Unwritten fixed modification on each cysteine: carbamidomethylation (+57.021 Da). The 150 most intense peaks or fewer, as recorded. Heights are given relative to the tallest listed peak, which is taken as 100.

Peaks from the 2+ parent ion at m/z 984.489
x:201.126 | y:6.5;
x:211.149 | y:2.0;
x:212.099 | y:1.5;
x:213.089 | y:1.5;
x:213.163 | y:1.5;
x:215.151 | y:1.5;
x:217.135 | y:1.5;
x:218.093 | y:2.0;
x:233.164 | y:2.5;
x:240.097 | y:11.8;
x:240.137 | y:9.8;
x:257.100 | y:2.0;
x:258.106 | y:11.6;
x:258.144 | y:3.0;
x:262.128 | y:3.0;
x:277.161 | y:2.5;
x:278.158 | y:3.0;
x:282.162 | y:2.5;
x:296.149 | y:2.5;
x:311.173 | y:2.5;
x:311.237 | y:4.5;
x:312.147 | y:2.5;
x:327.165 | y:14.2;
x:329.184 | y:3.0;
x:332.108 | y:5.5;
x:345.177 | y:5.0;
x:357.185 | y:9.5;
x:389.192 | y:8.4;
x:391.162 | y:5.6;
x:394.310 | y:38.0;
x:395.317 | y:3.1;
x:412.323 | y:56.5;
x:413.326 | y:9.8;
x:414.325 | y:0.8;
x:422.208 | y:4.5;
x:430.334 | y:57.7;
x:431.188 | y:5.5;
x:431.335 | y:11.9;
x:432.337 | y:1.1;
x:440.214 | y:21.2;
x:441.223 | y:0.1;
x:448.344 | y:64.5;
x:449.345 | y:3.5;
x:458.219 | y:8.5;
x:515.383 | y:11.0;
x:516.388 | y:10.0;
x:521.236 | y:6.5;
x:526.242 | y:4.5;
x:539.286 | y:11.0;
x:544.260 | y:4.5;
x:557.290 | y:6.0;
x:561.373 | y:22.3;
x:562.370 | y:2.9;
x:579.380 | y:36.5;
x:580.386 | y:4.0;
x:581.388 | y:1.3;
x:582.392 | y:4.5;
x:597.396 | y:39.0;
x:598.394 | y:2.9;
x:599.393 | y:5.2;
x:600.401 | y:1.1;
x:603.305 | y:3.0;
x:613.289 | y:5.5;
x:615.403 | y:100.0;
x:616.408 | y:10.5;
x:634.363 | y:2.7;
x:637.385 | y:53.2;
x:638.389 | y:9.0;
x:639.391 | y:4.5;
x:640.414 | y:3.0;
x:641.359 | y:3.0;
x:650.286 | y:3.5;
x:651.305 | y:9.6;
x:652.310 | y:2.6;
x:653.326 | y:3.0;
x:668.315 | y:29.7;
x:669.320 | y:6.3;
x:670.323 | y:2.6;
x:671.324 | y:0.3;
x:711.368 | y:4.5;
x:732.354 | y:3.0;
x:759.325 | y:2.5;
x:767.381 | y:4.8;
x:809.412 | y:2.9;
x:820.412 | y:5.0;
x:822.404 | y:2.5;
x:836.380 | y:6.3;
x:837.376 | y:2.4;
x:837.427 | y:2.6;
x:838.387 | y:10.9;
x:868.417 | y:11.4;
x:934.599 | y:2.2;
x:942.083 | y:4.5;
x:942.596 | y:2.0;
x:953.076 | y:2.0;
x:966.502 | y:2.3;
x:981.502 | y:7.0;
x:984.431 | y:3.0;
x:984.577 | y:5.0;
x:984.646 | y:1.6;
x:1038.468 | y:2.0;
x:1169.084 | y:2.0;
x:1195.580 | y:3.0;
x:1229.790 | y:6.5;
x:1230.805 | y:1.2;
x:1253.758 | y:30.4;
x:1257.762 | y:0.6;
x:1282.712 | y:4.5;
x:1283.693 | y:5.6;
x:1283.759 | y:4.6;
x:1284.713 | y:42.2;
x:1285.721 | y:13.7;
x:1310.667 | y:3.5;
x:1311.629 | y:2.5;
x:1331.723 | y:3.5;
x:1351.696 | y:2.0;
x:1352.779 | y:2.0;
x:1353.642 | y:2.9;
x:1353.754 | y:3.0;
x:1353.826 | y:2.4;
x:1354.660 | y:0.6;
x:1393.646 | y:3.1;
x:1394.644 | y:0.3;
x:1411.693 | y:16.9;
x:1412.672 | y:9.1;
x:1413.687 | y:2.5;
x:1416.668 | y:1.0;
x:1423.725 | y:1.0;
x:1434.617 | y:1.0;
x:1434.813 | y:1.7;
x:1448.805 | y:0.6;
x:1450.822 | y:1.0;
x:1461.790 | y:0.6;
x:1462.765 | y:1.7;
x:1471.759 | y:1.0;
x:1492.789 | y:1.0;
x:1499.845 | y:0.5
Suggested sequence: [Acetyl]-ASGVTVTDDVITVFNEMK, confident
Molecular formula: C85H138N20O31S | Monoisotopic mass: 1966.9558 Da | Matched intensity: 16% | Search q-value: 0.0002 | Neutral mass: 1966.963 Da | Order not shown by the fragments: A1-G3, V4-T5, T7-D8, D9-V10, N15-E16, M17-K18
Fragment assignments: 668.32 = y5, 440.21 = b5-H2O, 1411.69 = y12, 240.10 = b3-H2O, 258.11 = b3, 868.42 = y7, 539.29 = b6-H2O, 458.22 = b5, 389.19 = y3-H2O, 981.50 = y8, 521.24 = y4, 669.32 = y5+i, 557.29 = b6, 767.38 = y6, 650.29 = y5-H2O, 1393.65 = y12-H2O, 278.16 = y2, 1195.58 = y10, 670.32 = y5+2i, 1394.64 = y12-H2O+i, 671.32 = y5+3i

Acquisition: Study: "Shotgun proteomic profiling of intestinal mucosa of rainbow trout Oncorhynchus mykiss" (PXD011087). Sample origin: Oncorhynchus mykiss. Conditions of this sample: material: posterior intestinal mucosa; treatment: Yersinia ruckeri biotype 2 (A7959-11) bath exposure; time: 3 days post exposure; extract: FASP tryptic digest. The sample was digested using trypsin. Spectra were acquired on TripleTOF 5600.